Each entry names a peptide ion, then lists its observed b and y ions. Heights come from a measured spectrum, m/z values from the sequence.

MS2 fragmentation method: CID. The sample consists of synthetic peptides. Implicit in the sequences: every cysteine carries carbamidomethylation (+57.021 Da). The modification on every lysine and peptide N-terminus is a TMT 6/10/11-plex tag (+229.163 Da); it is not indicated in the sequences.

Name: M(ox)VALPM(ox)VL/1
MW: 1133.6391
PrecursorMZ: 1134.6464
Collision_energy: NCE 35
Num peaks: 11
377.206 3 b1
475.258 3 y4
476.274 7 b2
547.311 22 b3
588.343 1 y5
659.380 2 y6
660.395 100 b4
757.448 1 b5
758.448 1 y7
904.483 6 b6
1003.552 30 b7

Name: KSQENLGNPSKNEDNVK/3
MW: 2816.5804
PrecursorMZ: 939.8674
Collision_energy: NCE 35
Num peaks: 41
376.276 17 y1
401.763 1 b3^2+
466.284 4 b4^2+
475.344 6 y2
523.306 9 b5^2+
579.848 4 b6^2+
587.428 14 b1
589.387 68 y3
608.359 6 b7^2+
652.882 6 y7^2+
665.380 22 b8^2+
674.460 3 b2
696.398 3 y8^2+
704.414 14 y4
713.906 3 b9^2+
744.925 78 y9^2+
757.422 1 b10^2+
801.946 7 y10^2+
802.519 14 b3
830.457 19 y11^2+
833.457 7 y5
886.999 20 y12^2+
931.561 7 b4
947.500 9 y6
993.073 9 b12^2+
1008.542 1 y14^2+
1045.604 9 b5
1057.594 12 b13^2+
1072.571 3 y15^2+
1115.108 70 b14^2+
1116.087 100 y16^2+
1158.688 10 b6
1172.129 13 b15^2+
1215.710 9 b7
1221.663 22 b16^2+
1304.757 6 y7
1329.753 41 b8
1391.789 3 y8
1488.842 10 y9
1513.838 3 b10
1659.907 3 y11

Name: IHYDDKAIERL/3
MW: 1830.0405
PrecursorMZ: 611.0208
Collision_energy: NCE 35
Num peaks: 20
288.203 9 y2
343.254 12 b1
437.219 3 b5^2+
479.816 72 y6^2+
480.313 69 b2
530.330 16 y4
537.329 100 y7^2+
594.843 34 y8^2+
601.367 44 y5
615.848 3 b6^2+
643.377 3 b3
651.366 16 b7^2+
676.375 12 y9^2+
707.908 19 b8^2+
744.904 56 y10^2+
758.403 47 b4
772.430 41 b9^2+
850.480 3 b10^2+
873.430 34 b5
958.625 6 y6

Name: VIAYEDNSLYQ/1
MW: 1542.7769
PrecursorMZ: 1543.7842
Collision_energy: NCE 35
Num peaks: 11
442.323 3 b2
513.360 9 b3
676.423 10 b4
805.466 17 b5
920.493 49 b6
1034.536 21 b7
1102.469 1 y9
1121.568 39 b8
1215.553 2 y10
1234.652 60 b9
1397.715 100 b10

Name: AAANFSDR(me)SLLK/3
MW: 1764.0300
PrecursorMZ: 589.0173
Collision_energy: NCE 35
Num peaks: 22
301.207 7 b1
372.244 6 b2
376.276 25 y1
430.300 100 y5^2+
443.282 6 b3
487.813 3 y6^2+
489.360 29 y2
531.329 3 y7^2+
538.788 16 b8^2+
557.324 18 b4
602.444 17 y3
604.864 4 y8^2+
638.846 5 b10^2+
661.885 5 y9^2+
689.476 33 y4
695.388 13 b11^2+
697.404 12 y10^2+
704.393 23 b5
732.922 35 y11^2+
791.425 9 b6
859.593 2 y5
906.452 53 b7

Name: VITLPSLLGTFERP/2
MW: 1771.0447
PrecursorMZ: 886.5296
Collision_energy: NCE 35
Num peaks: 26
272.172 2 y2
329.239 22 b1
442.323 20 b2
543.370 34 b3
548.283 2 y4
558.806 2 y10^2+
649.330 2 y5
656.454 41 b4
706.352 7 y6
722.414 1 y13^2+
753.507 2 b5
819.436 9 y7
828.998 43 b13^2+
840.539 6 b6
932.520 3 y8
953.623 6 b7
1019.552 7 y9
1066.707 9 b8
1116.605 100 y10
1123.729 4 b9
1224.776 4 b10
1229.689 16 y11
1330.737 38 y12
1371.845 1 b11
1443.821 41 y13
1500.887 6 b12

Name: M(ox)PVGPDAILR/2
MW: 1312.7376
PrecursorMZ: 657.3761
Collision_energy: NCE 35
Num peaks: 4
377.206 33 b1
472.324 100 y4
842.428 50 b6
937.547 83 y9

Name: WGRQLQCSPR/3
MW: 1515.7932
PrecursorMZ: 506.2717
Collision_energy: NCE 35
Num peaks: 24
175.119 20 y1
260.121 5 y4^2+
272.172 18 y2
315.190 68 b3^2+
324.150 9 y5^2+
359.204 27 y3
379.219 20 b4^2+
380.692 9 y6^2+
416.250 18 b1
435.761 30 b5^2+
444.721 14 y7^2+
473.271 73 b2
499.790 100 b6^2+
519.234 50 y4
522.772 18 y8^2+
551.283 18 y9^2+
579.806 52 b7^2+
623.322 86 b8^2+
629.372 23 b3
647.293 41 y5
671.848 57 b9^2+
760.377 20 y6
870.515 5 b5
888.436 14 y7

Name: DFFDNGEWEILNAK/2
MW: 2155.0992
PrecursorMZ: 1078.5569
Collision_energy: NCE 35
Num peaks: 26
345.197 9 b1
376.276 7 y1
447.313 7 y2
492.266 10 b2
561.356 14 y3
639.334 15 b3
674.440 15 y4
754.361 100 b4
787.524 12 y5
868.404 8 b5
916.567 7 y6
925.425 3 b6
1054.468 11 b7
1102.646 12 y7
1231.688 2 y8
1240.547 5 b8
1288.710 10 y9
1369.590 12 b9
1402.753 67 y10
1482.674 8 b10
1517.780 14 y11
1595.758 5 b11
1664.848 4 y12
1709.801 4 b12
1780.838 3 b13
1811.917 5 y13

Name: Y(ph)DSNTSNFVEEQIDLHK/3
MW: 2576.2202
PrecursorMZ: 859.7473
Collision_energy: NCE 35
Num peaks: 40
257.171 3 y2^2+
313.713 6 y3^2+
371.226 3 y4^2+
376.276 63 y1
427.768 3 y5^2+
473.200 16 b1
491.798 3 y6^2+
513.335 74 y2
556.319 5 y7^2+
588.227 22 b2
620.840 11 y8^2+
626.419 23 y3
670.375 12 y9^2+
675.259 5 b3
741.446 35 y4
743.909 14 y10^2+
789.302 56 b4
800.930 12 y11^2+
844.446 49 y12^2+
854.530 1 y5
890.349 10 b5
894.970 100 y13^2+
977.381 9 b6
982.588 8 y6
995.508 18 y15^2+
1053.021 5 y16^2+
1091.424 24 b7
1101.483 17 b16^2+
1111.631 8 y7
1238.493 11 b8
1240.673 12 y8
1337.561 11 b9
1339.742 6 y9
1466.604 6 b10
1486.810 4 y10
1595.646 3 b11
1723.705 1 b12
1788.933 2 y13
1836.789 1 b13
1951.816 2 b14

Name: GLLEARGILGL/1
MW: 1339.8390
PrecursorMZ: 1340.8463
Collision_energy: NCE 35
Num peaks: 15
400.276 7 b2
472.313 2 y5
513.360 19 b3
628.414 5 y6
642.402 42 b4
699.451 100 y7
713.440 21 b5
828.494 8 y8
869.541 38 b6
926.562 9 b7
941.578 5 y9
1039.646 8 b8
1054.662 6 y10
1152.730 13 b9
1209.752 33 b10

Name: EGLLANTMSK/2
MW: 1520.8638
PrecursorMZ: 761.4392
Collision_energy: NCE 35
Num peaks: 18
359.213 28 b1
376.276 21 y1
416.234 32 b2
463.308 32 y2
529.318 79 b3
594.348 29 y3
642.402 82 b4
695.396 35 y4
713.440 58 b5
809.439 67 y5
827.482 34 b6
880.476 100 y6
928.530 20 b7
993.560 72 y7
1059.571 17 b8
1106.644 11 y8
1146.603 17 b9
1163.666 43 y9